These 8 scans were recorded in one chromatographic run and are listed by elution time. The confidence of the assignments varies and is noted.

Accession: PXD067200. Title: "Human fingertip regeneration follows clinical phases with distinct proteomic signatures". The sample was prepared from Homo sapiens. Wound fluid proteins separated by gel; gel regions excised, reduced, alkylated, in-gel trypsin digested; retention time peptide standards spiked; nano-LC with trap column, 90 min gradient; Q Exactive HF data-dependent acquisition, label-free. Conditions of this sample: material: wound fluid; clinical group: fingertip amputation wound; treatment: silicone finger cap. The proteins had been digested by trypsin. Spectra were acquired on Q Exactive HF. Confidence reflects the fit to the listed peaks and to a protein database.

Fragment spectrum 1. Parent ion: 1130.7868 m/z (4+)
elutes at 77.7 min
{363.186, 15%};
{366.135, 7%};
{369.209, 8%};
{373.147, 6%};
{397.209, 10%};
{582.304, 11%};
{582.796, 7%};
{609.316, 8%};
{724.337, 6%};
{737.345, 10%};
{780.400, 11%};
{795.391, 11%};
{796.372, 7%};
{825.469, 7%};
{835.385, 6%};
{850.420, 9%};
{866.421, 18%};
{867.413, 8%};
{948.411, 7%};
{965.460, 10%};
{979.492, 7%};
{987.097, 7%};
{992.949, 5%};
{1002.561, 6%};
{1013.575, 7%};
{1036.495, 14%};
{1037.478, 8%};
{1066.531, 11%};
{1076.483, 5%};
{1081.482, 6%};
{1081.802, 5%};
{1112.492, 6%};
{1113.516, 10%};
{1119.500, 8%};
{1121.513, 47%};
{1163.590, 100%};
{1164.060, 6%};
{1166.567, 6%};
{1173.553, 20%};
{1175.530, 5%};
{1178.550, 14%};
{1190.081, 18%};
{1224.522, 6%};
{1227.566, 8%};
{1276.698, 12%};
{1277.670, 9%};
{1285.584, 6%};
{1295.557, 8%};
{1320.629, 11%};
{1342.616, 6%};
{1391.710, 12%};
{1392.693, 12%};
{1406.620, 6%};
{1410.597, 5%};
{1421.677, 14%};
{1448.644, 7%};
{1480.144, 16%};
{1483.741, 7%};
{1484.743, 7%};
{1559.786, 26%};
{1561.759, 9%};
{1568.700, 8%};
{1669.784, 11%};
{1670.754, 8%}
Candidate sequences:
#1 LKEC[+57.0215]C[+57.0215]EKPLLEKSHC[+57.0215]IAEVENDEM[+15.9949]PADLPSLAADFVESK as its M+2 isotope - weak, 60%
#2 LKEC[+57.0215]C[+57.0215]EKPLLEKSHC[+57.0215]IAEVEN[+0.9840]DEM[+15.9949]PADLPSLAADFVESK as its M+1 isotope - very weak, 10%
#3 LKEC[+57.0215]C[+57.0215]EKPLLEKSH[+15.9949]C[+57.0215]IAEVENDEMPADLPSLAADFVESK as its M+2 isotope - very weak, 10%
#4 LKEC[+57.0215]C[+57.0215]EKP[+15.9949]LLEKSHC[+57.0215]IAEVENDEMPADLPSLAADFVESK as its M+2 isotope - very weak, 5%
Annotation for the first candidate:
y11: 1163.590
y15: 1559.786
y8: 866.421
b24 2+: 1480.144
y3: 363.186
y12: 1276.698
y13: 1391.710
b28-NH3 2+: 1669.784
y11 2+: 582.304
y7: 795.391
y10: 1066.531
y15 2+: 780.400
int(PADL): 397.209
b18 2+: 1113.516
int(PSLA): 369.209
y5: 609.316
b20 2+: 1227.566
b24 3+: 987.097
y9: 979.492
b7: 948.411
b23 2+: 1406.620
b27 3+: 1081.482
y6: 724.337

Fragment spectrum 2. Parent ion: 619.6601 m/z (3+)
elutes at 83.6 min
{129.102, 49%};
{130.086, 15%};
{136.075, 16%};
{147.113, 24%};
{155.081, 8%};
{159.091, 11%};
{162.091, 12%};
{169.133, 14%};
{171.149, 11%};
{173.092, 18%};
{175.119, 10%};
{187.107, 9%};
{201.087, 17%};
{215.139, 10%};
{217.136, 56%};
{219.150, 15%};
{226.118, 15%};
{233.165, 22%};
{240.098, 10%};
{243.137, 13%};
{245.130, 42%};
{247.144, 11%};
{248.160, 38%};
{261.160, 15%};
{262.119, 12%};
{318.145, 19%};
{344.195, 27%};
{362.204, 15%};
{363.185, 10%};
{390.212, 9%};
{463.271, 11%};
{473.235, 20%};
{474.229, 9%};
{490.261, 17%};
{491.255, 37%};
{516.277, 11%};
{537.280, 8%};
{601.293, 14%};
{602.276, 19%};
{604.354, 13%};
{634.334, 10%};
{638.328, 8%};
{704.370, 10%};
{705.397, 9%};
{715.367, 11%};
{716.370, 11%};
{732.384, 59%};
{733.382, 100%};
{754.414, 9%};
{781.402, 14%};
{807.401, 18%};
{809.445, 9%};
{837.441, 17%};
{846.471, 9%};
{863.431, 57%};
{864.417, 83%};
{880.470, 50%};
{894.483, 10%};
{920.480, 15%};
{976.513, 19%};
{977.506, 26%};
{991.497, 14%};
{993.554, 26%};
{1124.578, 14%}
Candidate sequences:
#1 FNKPFVFLMIEQNTK as its M+1 isotope - strong, 85%
Annotation:
y6 isotope: 733.382
y6: 732.384
y7: 863.431
b7: 880.470
y1-H2O: 129.102
y2: 248.160
y3-H2O: 344.195
b8: 993.554
y1: 147.113
y4-NH3: 473.235
y5-NH3: 602.276
y8: 976.513
y3-NH3 2+: 173.092
y4: 490.261
y3: 362.204
y1-NH3: 130.086
y5-H2O: 601.293
b2: 262.119
b6-NH3: 716.370
y6-NH3: 715.367
b5: 634.334
b3: 390.212

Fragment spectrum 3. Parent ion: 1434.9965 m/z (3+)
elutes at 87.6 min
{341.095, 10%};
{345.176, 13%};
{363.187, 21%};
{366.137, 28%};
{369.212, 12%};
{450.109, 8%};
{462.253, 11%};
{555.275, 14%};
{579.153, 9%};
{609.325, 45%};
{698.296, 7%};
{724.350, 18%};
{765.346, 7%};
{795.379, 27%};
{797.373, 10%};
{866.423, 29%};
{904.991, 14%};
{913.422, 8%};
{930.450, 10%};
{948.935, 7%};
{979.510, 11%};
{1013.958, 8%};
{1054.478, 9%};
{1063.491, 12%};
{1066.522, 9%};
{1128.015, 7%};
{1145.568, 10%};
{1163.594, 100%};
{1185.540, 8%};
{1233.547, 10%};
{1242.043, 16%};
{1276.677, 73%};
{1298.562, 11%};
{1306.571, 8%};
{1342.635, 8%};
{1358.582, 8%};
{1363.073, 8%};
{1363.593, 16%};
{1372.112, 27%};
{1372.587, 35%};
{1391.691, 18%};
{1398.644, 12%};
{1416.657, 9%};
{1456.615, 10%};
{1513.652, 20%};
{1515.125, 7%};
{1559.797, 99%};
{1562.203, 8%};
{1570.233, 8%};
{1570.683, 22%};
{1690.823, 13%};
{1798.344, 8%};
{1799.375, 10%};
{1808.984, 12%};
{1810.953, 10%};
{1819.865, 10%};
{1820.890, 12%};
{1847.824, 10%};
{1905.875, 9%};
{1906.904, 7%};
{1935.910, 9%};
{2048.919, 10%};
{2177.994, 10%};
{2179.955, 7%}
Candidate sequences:
#1 EC[+57.0215]C[+57.0215]EKPLLEK[+42.0106]SHC[+57.0215]IAEVENDEMPADLPSLAADFVESK - weak, 45%
#2 EC[+57.0215]C[+57.0215]EK[+42.0106]PLLEKSHC[+57.0215]IAEVENDEMPADLPSLAADFVESK - very weak, 35%
The peaks do not settle the modification site.
Annotation for the first candidate:
y11: 1163.594
y15: 1559.797
y12: 1276.677
y5: 609.325
b22 2+: 1372.587
y8: 866.423
y7: 795.379
b26 2+: 1570.683
y3: 363.187
y13: 1391.691
y6: 724.350
b22-H2O 2+: 1363.593
int(PSLAAD): 555.275
y16: 1690.823
y3-H2O: 345.176
int(PSLA): 369.212
b17 2+: 1063.491
b11-H2O: 1398.644
y9: 979.510
b21-NH3 2+: 1298.562
y4: 462.253
b24 2+: 1456.615
y20: 2177.994
y19: 2048.919
y11-H2O: 1145.568
y17: 1819.865
b32 2+: 1847.824
b20-H2O 2+: 1233.547
y10: 1066.522
b4: 579.153
b11: 1416.657
b17-H2O 2+: 1054.478
b3: 450.109
b16 2+: 1013.958
b18 2+: 1128.015

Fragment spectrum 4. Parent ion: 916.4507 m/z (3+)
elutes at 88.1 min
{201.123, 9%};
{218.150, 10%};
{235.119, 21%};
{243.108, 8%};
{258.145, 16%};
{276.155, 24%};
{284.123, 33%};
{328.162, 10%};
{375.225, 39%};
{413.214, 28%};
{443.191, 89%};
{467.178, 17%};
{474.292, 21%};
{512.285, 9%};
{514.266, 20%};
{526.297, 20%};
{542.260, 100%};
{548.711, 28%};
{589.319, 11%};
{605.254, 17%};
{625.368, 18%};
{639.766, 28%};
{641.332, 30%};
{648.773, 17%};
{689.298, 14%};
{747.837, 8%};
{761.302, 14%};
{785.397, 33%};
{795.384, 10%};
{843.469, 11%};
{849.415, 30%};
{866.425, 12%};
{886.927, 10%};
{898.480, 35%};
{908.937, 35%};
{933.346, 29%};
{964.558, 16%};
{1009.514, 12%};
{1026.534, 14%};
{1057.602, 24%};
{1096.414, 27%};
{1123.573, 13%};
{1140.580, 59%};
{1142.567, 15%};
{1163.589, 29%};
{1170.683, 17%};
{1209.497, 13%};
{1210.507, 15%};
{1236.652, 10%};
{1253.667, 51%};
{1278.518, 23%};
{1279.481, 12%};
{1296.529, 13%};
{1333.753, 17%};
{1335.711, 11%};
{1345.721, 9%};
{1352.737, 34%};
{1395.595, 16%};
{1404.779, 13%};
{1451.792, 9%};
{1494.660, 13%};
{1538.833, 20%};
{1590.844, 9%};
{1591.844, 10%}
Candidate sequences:
#1 RM[+15.9949]PC[+57.0215]AED[+57.0215]YLSVVLNQLC[+57.0215]VLHEK - moderate, 80%
#2 RMP[+15.9949]C[+57.0215]AED[+57.0215]YLSVVLNQLC[+57.0215]VLHEK - very weak, 5%
The peaks do not settle the modification site.
Annotation for the first candidate:
y9: 1140.580
y10: 1253.667
y7: 898.480
y11: 1352.737
y6: 785.397
b7: 933.346
b8 2+: 548.711
y3: 413.214
b10-H2O 2+: 639.766
b8: 1096.414
y2: 276.155
b10-H2O: 1278.518
y4: 526.297
y13: 1538.833
y5: 625.368
b9 2+: 605.254
b7 2+: 467.178
b10 2+: 648.773
y2-H2O: 258.145
b11: 1395.595
b9 isotope: 1210.507
y8: 1026.534
b6: 761.302
b11-H2O 2+: 689.298
b12: 1494.660
b9: 1209.497
b10: 1296.529
y8-NH3: 1009.514
y11-NH3: 1335.711
b13-H2O 2+: 795.384
y10-NH3: 1236.652
y12: 1451.792
int(LS): 201.123
b12 2+: 747.837
int(NQ): 243.108

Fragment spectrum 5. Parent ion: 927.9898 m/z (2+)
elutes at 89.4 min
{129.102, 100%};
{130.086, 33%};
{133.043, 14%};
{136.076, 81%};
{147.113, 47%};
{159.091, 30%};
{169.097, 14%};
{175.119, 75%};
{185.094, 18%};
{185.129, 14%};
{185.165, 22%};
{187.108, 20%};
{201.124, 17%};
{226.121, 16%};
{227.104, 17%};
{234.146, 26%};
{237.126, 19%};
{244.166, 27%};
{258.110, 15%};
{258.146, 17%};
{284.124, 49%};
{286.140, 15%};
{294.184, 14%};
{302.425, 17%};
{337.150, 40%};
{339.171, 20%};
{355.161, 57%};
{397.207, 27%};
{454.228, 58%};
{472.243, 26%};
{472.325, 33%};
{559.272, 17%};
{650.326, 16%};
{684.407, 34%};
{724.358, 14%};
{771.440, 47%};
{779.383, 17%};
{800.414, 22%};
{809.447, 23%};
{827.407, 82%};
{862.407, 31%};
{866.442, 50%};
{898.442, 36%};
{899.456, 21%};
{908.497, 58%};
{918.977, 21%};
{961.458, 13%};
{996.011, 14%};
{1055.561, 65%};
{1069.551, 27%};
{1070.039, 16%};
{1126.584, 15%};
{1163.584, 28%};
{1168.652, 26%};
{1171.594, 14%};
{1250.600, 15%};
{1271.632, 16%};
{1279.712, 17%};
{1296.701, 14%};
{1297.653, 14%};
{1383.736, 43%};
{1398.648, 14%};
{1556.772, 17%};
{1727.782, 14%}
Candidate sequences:
#1 [+27.9949]-GVTSVSQIFHSPDLAIR - moderate, 75%
Annotation:
y1: 175.119
y9: 1055.561
b5-H2O: 454.228
y8: 908.497
b4-H2O: 355.161
y7: 771.440
y12: 1383.736
y6: 684.407
y4: 472.325
int(PDLA): 397.207
b5: 472.243
y10: 1168.652
b8: 800.414
parent-H2O 2+: 918.977
b2: 185.094
a3: 258.146
b6: 559.272
b12-H2O: 1250.600
b3: 286.140
b11: 1171.594
y11: 1296.701

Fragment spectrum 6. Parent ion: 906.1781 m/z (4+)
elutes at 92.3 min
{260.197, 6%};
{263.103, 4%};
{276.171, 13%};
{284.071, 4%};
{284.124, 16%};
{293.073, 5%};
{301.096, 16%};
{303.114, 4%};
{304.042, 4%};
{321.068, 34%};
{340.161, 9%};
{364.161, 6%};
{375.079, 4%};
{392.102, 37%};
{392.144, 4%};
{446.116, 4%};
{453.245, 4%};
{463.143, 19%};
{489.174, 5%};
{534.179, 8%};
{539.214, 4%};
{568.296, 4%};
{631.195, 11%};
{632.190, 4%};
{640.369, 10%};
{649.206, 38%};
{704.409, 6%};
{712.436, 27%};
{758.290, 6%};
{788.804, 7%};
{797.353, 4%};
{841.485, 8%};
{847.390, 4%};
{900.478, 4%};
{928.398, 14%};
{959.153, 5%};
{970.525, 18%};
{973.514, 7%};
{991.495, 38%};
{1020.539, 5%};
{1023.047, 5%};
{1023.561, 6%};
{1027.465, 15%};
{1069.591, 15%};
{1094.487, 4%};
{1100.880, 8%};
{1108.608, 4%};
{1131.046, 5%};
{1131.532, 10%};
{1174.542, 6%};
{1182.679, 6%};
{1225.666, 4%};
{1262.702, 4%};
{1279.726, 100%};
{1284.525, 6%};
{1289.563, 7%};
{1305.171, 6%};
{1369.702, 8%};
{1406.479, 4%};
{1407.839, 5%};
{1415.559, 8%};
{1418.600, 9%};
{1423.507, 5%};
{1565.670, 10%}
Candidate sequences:
#1 C[+57.0215]C[+57.0215]AAADPHEC[+57.0215]YAK[+43.0058]VFDEFKPLVEEPQNLIK - strong, 85%
Annotation:
y11: 1279.726
b6: 649.206
b3: 392.102
b2: 321.068
y6: 712.436
b4: 463.143
y8: 970.525
int(ADP): 284.124
y9: 1069.591
int(FK): 276.171
b6-H2O: 631.195
y11 2+: 640.369
int(PQN): 340.161
y7: 841.485
b5: 534.179
y16 2+: 973.514
y12 2+: 704.409
int(PHEC[+57.0215]YA): 758.290
y10: 1182.679
int(PHE): 364.161
y2: 260.197
a2: 293.073
y12: 1407.839
y17 2+: 1023.047
int(FDEF): 539.214
int(PQNL): 453.245
int(PLVEE): 568.296
y18 2+: 1108.608
int(FD): 263.103
int(C[+57.0215]AA): 303.114
y11-NH3: 1262.702
b12: 1406.479
int(FDE): 392.144
y20 2+: 1225.666

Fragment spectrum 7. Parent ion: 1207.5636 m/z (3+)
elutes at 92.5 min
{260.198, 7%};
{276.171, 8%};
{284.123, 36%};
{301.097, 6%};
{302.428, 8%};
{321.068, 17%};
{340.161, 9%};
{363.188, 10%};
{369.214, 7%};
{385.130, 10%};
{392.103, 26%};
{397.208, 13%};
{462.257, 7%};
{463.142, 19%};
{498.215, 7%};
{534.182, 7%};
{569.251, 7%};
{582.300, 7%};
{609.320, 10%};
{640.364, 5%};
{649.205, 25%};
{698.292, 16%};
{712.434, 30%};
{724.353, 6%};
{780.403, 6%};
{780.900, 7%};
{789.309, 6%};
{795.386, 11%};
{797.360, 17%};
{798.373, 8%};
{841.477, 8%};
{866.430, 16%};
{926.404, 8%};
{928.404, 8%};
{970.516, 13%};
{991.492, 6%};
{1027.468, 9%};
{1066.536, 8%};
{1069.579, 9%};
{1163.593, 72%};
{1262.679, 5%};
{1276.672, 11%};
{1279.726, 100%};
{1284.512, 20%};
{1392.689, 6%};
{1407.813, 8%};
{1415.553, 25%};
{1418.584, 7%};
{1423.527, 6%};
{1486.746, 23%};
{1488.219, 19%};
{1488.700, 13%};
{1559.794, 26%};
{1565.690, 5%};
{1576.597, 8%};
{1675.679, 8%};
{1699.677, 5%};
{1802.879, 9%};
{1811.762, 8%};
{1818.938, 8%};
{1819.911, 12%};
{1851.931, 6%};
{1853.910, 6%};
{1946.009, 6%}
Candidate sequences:
#1 C[+57.0215]C[+57.0215]AAADPHEC[+57.0215]YAK[+42.0106]VFDEFKPLVEEPQNLIK - very weak, 35%
Annotation:
y11: 1279.726
int(ADP): 284.123
y6: 712.434
b3: 392.103
b6: 649.205
y24 2+: 1486.746
b4: 463.142
b2: 321.068
y8: 970.516
int(PQN): 340.161
y9: 1069.579
y12: 1407.813
b13: 1576.597
y7: 841.477
b14: 1675.679
b5: 534.182
y2: 260.198
y16: 1946.009
y11 2+: 640.364
y11-NH3: 1262.679

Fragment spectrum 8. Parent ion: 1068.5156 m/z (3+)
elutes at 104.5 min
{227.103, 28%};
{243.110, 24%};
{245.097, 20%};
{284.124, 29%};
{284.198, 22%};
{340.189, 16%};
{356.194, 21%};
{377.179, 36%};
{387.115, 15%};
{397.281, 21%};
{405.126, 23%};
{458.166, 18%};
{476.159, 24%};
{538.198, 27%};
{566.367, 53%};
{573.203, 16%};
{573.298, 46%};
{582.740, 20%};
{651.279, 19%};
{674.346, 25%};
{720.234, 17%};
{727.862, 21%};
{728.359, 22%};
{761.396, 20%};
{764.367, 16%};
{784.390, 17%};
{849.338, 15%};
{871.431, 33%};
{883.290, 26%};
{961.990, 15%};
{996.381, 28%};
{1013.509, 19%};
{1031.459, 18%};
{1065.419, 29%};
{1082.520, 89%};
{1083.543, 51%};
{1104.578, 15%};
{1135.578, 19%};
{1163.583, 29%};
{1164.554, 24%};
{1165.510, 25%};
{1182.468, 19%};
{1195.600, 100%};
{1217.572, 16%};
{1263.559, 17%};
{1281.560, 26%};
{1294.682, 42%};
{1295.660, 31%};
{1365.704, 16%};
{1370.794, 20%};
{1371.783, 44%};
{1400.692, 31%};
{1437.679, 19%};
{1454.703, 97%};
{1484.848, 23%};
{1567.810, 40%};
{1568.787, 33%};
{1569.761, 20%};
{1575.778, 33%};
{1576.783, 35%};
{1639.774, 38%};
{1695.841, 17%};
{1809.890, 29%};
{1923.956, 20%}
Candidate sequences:
#1 M[+15.9949]PC[+57.0215]AEDYLSVVLNQLC[+57.0215]VLHE[+14.0157]KTPVSDR - moderate, 65%
#2 M[+15.9949]PC[+57.0215]AEDYLSVVLNQLC[+57.0215]VLHEK[+14.0157]TPVSDR - very weak, 15%
The peaks do not settle the modification site.
Annotation for the first candidate:
y5: 573.298
y13: 1567.810
y3: 377.179
b9-H2O: 1065.419
b8: 996.381
b11: 1281.560
b7: 883.290
y6: 674.346
b4: 476.159
b3: 405.126
y12 2+ isotope: 728.359
y12 2+: 727.862
int(LNQ): 356.194
b2: 245.097
b10: 1182.468
b11-H2O: 1263.559
b6: 720.234
y19 2+: 1104.578
b3-H2O: 387.115